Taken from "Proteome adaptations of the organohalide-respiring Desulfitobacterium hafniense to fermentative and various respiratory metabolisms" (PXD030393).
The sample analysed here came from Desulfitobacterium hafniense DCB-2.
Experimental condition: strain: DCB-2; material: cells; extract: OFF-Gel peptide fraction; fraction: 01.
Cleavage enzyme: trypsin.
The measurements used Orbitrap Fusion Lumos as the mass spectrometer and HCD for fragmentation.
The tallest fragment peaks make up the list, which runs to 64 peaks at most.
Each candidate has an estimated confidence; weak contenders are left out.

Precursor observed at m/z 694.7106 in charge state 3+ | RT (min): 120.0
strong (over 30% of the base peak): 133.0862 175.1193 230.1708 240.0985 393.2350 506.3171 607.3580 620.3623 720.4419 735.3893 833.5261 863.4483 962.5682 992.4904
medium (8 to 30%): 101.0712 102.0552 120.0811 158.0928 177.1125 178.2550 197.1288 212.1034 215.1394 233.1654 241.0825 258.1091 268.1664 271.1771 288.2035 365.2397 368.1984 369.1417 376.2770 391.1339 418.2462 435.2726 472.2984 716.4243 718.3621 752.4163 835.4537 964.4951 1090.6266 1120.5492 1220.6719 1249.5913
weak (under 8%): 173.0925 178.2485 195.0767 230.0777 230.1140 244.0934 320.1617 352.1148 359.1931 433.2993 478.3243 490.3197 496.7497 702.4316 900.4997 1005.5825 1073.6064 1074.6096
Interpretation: (tmt)-YLNDQEQEILTAFIR
Probability: 99%
Other contenders: none found
Chemical formula: C91[13C]4H149N22[15N]O29; Calculated mass: 2081.0996 Da; Mass error: +5.0 ppm; Intensity explained: 79%; Organism: Desulfitobacterium hafniense; Measured neutral mass: 2081.110 Da
Marked peaks: {"b4": 735.3893, "y6": 720.4419, "b1": 393.2350, "y5": 607.3580, "b2": 506.3171, "b3": 620.3623, "y7": 833.5261, "y8": 962.5682, "b5": 863.4483, "y1": 175.1193, "tag ion": 230.1708, "b6": 992.4904, "internal QE-H2O": 240.0985, "y9": 1090.6266, "internal QE": 258.1091, "y2-NH3": 271.1771, "a6": 964.4951, "b8": 1249.5913, "y3": 435.2726, "internal LT-H2O": 197.1288, "a1": 365.2397, "imm. Q": 101.0712, "imm. F": 120.0811, "y3-NH3": 418.2462, "a5": 835.4537, "internal LT": 215.1394, "imm. E": 102.0552, "b7": 1120.5492, "b4-NH3": 718.3621, "y2": 288.2035, "y1-NH3": 158.0928, "internal TAF": 320.1617, "internal QE-CO": 230.1140, "y9-NH3 isotope": 1074.6096, "internal TA": 173.0925, "internal DQ": 244.0934, "y6-H2O": 702.4316, "y9-NH3": 1073.6064, "a2": 478.3243, "internal ND": 230.0777}